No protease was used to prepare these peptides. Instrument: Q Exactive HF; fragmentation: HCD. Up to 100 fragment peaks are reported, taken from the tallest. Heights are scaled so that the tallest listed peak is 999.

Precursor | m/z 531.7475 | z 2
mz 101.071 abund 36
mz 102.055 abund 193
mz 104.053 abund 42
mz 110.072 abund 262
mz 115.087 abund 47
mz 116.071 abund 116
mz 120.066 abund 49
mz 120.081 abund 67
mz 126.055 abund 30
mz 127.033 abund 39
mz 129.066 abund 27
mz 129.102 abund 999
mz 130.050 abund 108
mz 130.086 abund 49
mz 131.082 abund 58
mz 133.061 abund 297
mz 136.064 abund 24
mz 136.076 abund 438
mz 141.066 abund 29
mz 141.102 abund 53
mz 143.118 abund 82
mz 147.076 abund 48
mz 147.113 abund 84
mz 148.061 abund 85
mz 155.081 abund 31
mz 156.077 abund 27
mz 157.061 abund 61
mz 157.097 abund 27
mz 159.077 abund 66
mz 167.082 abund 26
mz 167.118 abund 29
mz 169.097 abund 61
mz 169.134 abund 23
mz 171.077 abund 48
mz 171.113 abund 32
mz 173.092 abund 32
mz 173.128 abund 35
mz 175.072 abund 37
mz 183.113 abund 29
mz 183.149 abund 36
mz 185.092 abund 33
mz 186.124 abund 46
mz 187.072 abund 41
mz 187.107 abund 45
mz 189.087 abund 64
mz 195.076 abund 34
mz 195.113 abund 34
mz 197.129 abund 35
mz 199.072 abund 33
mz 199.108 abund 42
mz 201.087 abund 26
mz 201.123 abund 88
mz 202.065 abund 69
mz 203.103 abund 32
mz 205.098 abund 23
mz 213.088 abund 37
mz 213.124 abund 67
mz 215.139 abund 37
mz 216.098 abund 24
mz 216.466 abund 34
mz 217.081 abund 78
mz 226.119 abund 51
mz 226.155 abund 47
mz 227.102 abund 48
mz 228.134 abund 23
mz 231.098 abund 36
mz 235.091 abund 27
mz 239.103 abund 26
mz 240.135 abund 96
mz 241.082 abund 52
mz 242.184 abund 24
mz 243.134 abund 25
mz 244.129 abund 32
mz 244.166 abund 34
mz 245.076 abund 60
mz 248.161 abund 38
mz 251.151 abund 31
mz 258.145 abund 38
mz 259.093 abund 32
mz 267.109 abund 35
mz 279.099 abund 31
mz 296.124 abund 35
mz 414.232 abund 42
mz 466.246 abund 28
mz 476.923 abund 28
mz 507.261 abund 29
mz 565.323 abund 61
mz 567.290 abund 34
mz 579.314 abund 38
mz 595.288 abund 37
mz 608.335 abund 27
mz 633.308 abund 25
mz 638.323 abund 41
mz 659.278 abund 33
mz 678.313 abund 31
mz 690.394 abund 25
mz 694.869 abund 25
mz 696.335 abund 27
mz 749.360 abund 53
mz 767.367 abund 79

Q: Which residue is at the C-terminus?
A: Asparagine (N)

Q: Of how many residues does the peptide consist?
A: 10 residues in total.

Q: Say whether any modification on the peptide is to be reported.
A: No modifications to list.

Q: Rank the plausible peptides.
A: SAGIHETAYN
How sure: 99%
Runners-up: none in contention

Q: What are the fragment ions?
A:
  102.055 imm E
  110.072 imm H
  131.082 a2
  133.061 y1
  136.076 imm Y
  141.066 b2-H2O
  159.077 b2
  216.098 b3
  279.099 y2-NH3
  296.124 y2
  466.246 b5
  567.290 a6
  595.288 b6
  696.335 b7
  749.360 b8-H2O
  767.367 b8

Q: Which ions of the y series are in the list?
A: y1 and y2.

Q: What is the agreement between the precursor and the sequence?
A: From the calculated m/z, 531.7462, an error of +2.5 ppm follows.

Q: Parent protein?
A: Skeletal muscle alpha-actin (Q6TKP3), residues 273 to 282.